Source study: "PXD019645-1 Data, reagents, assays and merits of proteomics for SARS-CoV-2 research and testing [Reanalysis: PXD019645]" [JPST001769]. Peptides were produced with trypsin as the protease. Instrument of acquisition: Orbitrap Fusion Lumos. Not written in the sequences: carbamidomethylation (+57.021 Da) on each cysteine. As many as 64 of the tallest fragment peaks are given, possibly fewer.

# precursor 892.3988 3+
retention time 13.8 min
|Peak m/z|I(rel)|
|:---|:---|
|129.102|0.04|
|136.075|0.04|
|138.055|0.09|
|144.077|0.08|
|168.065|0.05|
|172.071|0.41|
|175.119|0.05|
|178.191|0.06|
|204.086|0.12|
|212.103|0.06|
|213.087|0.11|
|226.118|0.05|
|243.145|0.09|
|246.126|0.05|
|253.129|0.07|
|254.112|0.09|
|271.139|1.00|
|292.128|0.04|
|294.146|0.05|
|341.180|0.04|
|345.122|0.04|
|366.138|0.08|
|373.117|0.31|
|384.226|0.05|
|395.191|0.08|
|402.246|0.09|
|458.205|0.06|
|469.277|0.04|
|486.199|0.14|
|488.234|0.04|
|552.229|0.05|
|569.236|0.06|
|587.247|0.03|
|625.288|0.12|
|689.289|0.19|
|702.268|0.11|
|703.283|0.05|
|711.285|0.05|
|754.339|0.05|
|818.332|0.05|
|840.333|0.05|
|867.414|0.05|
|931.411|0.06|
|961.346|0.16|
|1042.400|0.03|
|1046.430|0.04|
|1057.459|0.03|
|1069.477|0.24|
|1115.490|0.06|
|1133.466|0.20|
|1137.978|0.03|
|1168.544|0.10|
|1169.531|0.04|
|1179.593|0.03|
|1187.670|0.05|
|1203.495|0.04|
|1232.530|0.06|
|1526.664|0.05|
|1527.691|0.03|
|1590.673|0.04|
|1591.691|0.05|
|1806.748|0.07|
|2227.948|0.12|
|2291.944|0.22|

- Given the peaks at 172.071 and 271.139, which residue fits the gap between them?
  The match is valine (V): gap 99.068, residue mass 99.068.

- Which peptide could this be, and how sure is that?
  #1 NGVLPDCLTDGSDVVSDLEHEEM(ox)K [0.99]

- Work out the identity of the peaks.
  294.146 is y2; 212.103 is y3²⁺; 552.229 is y4; 689.289 is y5; 818.332 is y6; 931.411 is y7; 1046.430 is y8; 1133.466 is y9; 1232.530 is y10; 1590.673 is y14; 1806.748 is y16; 2291.944 is y20; 172.071 is b2; 271.139 is b3; 384.226 is b4; 129.102 is y1-H2O; 488.234 is y4-CH4SO; 625.288 is y5-CH4SO; 867.414 is y7-CH4SO; 1069.477 is y9-CH4SO; 1115.490 is y9-H2O; 1168.544 is y10-CH4SO; 2227.948 is y20-CH4SO; 1137.978 is y20-NH3²⁺; 253.129 is b3-H2O; 254.112 is b3-NH3; 144.077 is a2; 243.145 is a3; 213.087 is internal PD; 373.117 is internal PDC; 486.199 is internal LPDC; 587.247 is internal PDCLT; 702.268 is internal PDCLTD

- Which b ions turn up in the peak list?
  b2, b3 and b4.

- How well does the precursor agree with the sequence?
  Referenced to the computed m/z of 892.3986, the error is +0.3 ppm.

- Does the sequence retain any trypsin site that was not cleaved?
  No missed sites.

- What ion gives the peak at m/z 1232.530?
  The peak at m/z 1232.530 is y10: the last 10 residues (VSDLEHEEMK), charge 1+.